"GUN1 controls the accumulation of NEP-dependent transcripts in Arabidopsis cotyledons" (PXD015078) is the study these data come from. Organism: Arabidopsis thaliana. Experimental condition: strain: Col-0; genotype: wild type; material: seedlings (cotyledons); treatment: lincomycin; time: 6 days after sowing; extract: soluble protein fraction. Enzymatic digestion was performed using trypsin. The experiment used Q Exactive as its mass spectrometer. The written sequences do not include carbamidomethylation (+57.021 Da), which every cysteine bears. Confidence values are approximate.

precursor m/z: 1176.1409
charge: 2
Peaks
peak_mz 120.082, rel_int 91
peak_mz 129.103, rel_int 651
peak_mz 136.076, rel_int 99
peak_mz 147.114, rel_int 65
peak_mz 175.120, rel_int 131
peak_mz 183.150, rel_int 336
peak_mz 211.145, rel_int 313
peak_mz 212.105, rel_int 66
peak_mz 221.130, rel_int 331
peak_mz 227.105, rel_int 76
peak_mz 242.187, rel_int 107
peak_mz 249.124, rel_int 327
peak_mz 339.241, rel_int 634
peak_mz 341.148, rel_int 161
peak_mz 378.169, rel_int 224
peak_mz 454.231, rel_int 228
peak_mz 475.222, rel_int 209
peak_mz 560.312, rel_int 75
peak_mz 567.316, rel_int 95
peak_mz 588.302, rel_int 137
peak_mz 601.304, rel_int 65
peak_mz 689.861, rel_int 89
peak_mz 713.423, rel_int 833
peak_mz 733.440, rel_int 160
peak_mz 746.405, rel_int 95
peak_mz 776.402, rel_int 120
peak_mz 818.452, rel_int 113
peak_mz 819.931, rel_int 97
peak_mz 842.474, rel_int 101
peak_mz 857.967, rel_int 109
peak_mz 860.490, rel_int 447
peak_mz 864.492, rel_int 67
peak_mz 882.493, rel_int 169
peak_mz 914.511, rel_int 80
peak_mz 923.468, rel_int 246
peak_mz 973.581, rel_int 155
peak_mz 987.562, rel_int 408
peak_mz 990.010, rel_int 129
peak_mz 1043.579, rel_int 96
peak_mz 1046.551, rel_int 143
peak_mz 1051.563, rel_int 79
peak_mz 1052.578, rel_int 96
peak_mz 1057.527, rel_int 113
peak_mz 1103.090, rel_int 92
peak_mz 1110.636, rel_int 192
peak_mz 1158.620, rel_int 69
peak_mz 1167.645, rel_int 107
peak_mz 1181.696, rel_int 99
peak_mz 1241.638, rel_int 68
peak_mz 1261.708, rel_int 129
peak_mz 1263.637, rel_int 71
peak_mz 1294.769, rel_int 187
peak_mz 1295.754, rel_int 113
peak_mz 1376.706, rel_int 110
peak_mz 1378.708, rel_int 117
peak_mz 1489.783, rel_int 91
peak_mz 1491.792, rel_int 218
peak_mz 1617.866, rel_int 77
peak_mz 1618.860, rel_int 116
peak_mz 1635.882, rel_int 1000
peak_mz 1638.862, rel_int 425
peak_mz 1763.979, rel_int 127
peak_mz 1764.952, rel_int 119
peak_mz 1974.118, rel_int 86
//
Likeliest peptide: TFEPIKPEDLAHLFPNELIK
Confidence: confident
Modified residues: none
Bond coverage: 13 of 19
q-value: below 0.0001
Precursor neutral mass: 2350.267 Da
Residues whose order the peaks leave open: T1-F2, P7-D9, L10-A11, P15-E17
Annotated peaks: 120.082 -> immonium F, 129.103 -> y1-H2O, 147.114 -> y1, 183.150 -> internal PI-CO, 211.145 -> internal PI, 212.105 -> internal PN, 221.130 -> a2, 227.105 -> internal EP, 242.187 -> y2-H2O, 249.124 -> b2, 339.241 -> internal PIK, 341.148 -> internal PNE, 378.169 -> b3, 454.231 -> internal PNEL, 475.222 -> b4, 560.312 -> a5, 567.316 -> internal PNELI, 588.302 -> b5, 689.861 -> b12^2, 713.423 -> y6, 746.405 -> b13^2, 818.452 -> y14^2, 819.931 -> b14^2, 842.474 -> y7-H2O, 860.490 -> y7, 882.493 -> y15^2, 973.581 -> y8, 987.562 -> y17^2, 990.010 -> b17^2, 1043.579 -> y18-NH3^2, 1046.551 -> b18^2, 1057.527 -> b9, 1103.090 -> b19^2, 1110.636 -> y9, 1167.645 -> prec-NH3^2, 1241.638 -> b11, 1294.769 -> y11, 1378.708 -> b12, 1491.792 -> b13, 1617.866 -> y14-H2O, 1618.860 -> y14-NH3, 1635.882 -> y14, 1638.862 -> b14, 1763.979 -> y15, 1974.118 -> y17